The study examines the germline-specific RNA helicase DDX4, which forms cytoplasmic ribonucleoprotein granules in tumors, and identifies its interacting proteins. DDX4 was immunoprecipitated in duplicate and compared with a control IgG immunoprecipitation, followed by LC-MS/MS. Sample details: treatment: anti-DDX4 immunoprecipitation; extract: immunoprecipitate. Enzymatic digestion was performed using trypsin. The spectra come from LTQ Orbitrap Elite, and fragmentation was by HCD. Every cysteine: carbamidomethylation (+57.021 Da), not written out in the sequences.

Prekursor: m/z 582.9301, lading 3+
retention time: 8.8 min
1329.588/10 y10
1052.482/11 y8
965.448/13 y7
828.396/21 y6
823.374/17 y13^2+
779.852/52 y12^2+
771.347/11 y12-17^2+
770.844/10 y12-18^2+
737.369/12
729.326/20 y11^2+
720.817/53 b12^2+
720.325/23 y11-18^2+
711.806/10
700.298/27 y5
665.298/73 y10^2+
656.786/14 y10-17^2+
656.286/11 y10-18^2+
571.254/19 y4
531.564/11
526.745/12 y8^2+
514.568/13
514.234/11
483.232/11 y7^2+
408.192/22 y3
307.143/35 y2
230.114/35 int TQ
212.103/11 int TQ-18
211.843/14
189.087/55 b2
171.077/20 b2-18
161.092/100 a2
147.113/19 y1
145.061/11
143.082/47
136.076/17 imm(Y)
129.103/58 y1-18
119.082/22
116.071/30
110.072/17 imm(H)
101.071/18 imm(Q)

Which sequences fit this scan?
* TSTQYNSHKEYTCK, probability 99%

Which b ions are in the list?
b2 and b12.

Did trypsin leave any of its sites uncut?
1 missed, following K9.

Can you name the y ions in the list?
y1, y2, y3, y4, y5, y6, y7, y8, y10, y11, y12 and y13.

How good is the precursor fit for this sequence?
The calculated m/z is 582.9299, so the error is +0.3 ppm.